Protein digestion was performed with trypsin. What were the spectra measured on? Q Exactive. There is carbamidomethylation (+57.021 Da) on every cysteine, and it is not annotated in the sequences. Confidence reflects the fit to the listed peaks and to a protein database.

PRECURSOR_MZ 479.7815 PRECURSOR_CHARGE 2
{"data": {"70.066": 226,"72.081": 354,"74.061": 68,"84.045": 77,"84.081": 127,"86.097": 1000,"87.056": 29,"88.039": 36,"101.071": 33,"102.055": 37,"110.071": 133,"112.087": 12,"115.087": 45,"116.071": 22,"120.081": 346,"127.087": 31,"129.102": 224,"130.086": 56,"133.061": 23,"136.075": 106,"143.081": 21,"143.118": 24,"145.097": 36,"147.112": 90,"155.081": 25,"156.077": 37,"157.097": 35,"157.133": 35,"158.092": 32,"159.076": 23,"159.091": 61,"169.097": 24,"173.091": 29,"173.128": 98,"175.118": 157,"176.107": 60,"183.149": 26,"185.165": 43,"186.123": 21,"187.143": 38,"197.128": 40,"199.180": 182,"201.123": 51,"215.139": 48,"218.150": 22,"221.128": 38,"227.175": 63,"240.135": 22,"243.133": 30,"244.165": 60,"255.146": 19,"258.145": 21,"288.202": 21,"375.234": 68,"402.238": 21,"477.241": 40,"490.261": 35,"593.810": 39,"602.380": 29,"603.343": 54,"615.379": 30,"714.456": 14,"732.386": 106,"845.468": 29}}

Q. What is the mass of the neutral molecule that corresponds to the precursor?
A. It is 957.548 Da, since (m/z − 1.00728) × 2 gives that value.

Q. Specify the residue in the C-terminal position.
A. R, arginine.

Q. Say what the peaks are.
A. 175.118: y1 +R, 288.202: y2 +L, 375.234: y3 +S, 490.261: y4 +D, 603.343: y5 +I, 732.386: y6 +E, 845.468: y7 +L, 227.175: b2 +IL, 158.092: y1-NH3, 199.180: a2, 84.045: imm. E-H2O, 86.097: imm. L/I, 88.039: imm. D, 102.055: imm. E, 112.087: imm. R-NH3

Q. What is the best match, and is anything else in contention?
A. {"ILEIDSLR": "confident, 99%"}

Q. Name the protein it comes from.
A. Protein translocase subunit SecA (secA, G9FI55), residues 711 to 718.

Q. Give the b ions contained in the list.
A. b2.

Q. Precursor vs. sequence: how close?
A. Referenced to the computed m/z of 479.7820, the error is -1.1 ppm.

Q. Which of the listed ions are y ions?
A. y1, y2, y3, y4, y5, y6 and y7.